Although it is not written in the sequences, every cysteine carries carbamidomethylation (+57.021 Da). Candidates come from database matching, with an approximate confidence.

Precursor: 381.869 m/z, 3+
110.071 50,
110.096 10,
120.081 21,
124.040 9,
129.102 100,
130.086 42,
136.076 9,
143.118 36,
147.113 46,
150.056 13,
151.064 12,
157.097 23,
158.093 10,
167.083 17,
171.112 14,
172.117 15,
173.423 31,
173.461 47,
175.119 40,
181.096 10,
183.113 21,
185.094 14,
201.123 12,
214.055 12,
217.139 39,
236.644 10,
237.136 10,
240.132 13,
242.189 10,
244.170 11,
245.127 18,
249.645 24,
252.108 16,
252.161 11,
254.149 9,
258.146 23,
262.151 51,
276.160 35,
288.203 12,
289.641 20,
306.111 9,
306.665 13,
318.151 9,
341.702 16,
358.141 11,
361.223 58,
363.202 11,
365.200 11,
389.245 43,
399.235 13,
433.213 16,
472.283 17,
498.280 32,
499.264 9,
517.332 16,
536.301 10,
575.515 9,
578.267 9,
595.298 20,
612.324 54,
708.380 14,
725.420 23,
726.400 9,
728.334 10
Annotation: H immonium (110.07), y1-NH3 (158.09), y1 (175.12), b2-CH4SO (185.09), y2-NH3 (245.13), y4^2+ (249.65), y2 (262.15), b3 (306.11), y5^2+ (306.67), int(M(+15.99)GL) (318.15), y3 (361.22), y6^2+ (363.20), b8-NH3^2+ (433.21), y4 (498.28), y5-NH3 (595.30), y5 (612.32), y6-NH3 (708.38)
Possible sequences:
* TM(+15.99)GLINHVSR (prob. 99%)
Modifications: oxidation on M2 | Chemical formula: C47H82N16O15S | Matched intensity: 33% | Cleavages seen: 7 of 9 | Neutral mass: 1142.585 Da

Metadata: The sample under study is from Fusobacterium nucleatum subsp. nucleatum ATCC 23726. The study maps the RNA landscape of Fusobacterium nucleatum and tests the regulatory sRNA FoxI by proteomics. Total protein or outer membrane fractions were analysed from bacteria carrying an empty vector, a FoxI overexpression plasmid, or a plasmid expressing the mutant FoxI-3C, with a gel region of interest analysed. Conditions of this sample: strain: ATCC 23726. Digestion: trypsin. Spectra were recorded on Orbitrap Fusion using HCD fragmentation.